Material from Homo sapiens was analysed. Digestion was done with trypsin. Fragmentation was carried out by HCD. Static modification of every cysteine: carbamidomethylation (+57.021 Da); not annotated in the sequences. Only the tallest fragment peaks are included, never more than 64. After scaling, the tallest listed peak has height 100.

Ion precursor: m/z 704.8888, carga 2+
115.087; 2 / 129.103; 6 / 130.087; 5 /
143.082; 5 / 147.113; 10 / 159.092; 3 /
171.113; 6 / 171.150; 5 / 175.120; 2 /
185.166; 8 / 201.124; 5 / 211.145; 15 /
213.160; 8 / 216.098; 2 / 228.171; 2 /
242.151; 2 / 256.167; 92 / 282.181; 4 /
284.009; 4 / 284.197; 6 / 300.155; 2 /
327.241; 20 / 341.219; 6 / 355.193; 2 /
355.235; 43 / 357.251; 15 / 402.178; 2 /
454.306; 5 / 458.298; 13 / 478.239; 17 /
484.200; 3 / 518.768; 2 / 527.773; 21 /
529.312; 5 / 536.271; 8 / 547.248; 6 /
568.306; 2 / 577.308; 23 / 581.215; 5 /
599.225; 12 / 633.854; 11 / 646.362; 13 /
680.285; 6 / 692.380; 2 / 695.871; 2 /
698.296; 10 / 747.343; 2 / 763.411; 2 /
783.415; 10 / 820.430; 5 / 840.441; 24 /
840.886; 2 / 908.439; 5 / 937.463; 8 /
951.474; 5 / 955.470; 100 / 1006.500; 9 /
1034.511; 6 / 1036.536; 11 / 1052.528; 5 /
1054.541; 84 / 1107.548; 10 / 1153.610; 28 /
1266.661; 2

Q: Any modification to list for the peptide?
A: Yes, it bears deamidation on N6.

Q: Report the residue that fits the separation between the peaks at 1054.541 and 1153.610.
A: The difference is 99.069, which corresponds to valine (V), residue mass 99.068.

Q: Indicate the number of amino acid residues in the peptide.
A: The peptide is 14 residues long.

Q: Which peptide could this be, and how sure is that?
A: AAIVVN[Deamidated]GHGMTPLK
Confidence in the match: very strong, 99%
Competing matches: none in contention

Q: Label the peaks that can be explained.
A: 147.113 is y1+; 357.251 is y3+; 458.298 is y4+; 646.362 is y6+; 783.415 is y7+; 840.441 is y8+; 955.470 is y9+; 478.239 is y9++; 1054.541 is y10+; 527.773 is y10++; 1153.610 is y11+; 577.308 is y11++; 633.854 is y12++; 143.082 is b2+; 256.167 is b3+; 355.235 is b4+; 454.306 is b5+; 763.411 is b8+; 820.430 is b9+; 951.474 is b10+; 1052.528 is b11+; 129.103 is y1-H2O+; 130.087 is y1-NH3+; 937.463 is y9-H2O+; 1036.536 is y10-H2O+; 518.768 is y10-H2O++; 568.306 is y11-H2O++; 1034.511 is b11-H2O+; 115.087 is a2+; 228.171 is a3+; 327.241 is a4+; 185.166 is int(IV-CO); 211.145 is int(PL); 213.160 is int(IV); 284.197 is int(AIV)

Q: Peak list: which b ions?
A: b2, b3, b4, b5, b8, b9, b10 and b11.

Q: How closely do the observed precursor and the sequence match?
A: m/z (calc) = 704.8845; error = +6.1 ppm.